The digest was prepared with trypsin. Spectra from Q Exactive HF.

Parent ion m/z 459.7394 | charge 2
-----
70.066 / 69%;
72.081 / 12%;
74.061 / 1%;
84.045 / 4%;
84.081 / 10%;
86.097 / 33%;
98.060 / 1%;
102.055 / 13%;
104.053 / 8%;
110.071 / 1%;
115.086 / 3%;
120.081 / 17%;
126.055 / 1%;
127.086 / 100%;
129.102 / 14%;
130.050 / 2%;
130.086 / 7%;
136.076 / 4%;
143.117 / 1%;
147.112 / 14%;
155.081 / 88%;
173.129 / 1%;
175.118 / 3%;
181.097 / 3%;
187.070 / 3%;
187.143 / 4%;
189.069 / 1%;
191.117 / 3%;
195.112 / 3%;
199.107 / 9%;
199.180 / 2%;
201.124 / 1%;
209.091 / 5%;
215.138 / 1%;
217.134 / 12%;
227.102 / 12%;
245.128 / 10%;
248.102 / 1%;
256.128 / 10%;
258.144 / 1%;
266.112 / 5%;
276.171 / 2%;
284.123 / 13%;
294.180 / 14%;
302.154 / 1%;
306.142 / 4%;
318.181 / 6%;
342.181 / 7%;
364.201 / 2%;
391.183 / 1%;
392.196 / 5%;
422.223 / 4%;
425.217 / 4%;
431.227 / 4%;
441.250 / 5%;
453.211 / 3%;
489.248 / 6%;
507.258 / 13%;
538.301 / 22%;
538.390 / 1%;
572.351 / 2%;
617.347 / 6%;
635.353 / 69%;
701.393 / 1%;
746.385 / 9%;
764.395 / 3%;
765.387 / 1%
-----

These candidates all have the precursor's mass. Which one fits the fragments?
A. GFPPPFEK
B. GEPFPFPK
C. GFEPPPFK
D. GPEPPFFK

GPEPPFFK, listed as D.

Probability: 99%
Peak annotations: 70.066 (imm. P), 84.045 (imm. E-H2O), 84.081 (imm. K-NH3), 102.055 (imm. E), 120.081 (imm. F), 127.086 (a2), 129.102 (y1-H2O), 130.086 (y1-NH3), 147.112 (y1), 155.081 (b2), 195.112 (int. PP), 199.107 (int. PE-CO), 209.091 (int. PE-H2O), 217.134 (int. PF-CO), 227.102 (int. PE), 245.128 (int. PF), 256.128 (a3), 266.112 (b3-H2O), 276.171 (y2-H2O), 284.123 (b3), 294.180 (y2), 318.181 (y5++), 342.181 (int. PPF), 392.196 (int. PFF), 422.223 (y7-H2O++), 431.227 (y7++), 441.250 (y3), 489.248 (int. PPFF), 538.301 (y4), 635.353 (y5), 746.385 (y6-H2O), 764.395 (y6)